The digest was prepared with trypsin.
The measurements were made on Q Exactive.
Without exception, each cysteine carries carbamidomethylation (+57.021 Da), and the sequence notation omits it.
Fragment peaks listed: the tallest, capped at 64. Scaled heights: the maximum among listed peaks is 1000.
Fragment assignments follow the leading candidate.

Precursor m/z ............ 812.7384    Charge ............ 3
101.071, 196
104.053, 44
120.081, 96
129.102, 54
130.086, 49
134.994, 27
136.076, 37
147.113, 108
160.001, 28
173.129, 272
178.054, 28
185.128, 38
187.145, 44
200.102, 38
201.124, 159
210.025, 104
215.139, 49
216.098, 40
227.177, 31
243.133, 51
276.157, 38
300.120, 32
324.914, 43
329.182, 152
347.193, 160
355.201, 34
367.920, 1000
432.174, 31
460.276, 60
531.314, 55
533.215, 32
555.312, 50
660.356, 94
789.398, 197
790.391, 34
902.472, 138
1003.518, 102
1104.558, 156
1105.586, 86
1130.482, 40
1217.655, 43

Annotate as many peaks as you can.
mz,ion
101.071,imm Q
129.102,y1-H2O
130.086,y1-NH3
147.113,y1
173.129,a2
185.128,int(AL)
187.145,int(LT-CO)
200.102,int(QA)
201.124,b2
215.139,int(LT)
216.098,int(TN)
243.133,int(LE)
276.157,y2
329.182,b3
347.193,y3
432.174,int(DTTN)
460.276,y4
531.314,y5
660.356,y6
789.398,y7
902.472,y8
1003.518,y9
1130.482,b11-H2O
1217.655,y11

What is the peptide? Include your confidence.
SLQADTTNTDTALTTLEEALAEK (0.99)

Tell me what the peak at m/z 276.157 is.
The ion y2 gives the peak at m/z 276.157; it corresponds to the last 2 residues (EK), charge 1+.

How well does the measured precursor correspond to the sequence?
The computed m/z is 812.7378; the error is therefore +0.8 ppm.

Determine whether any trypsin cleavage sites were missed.
No, none.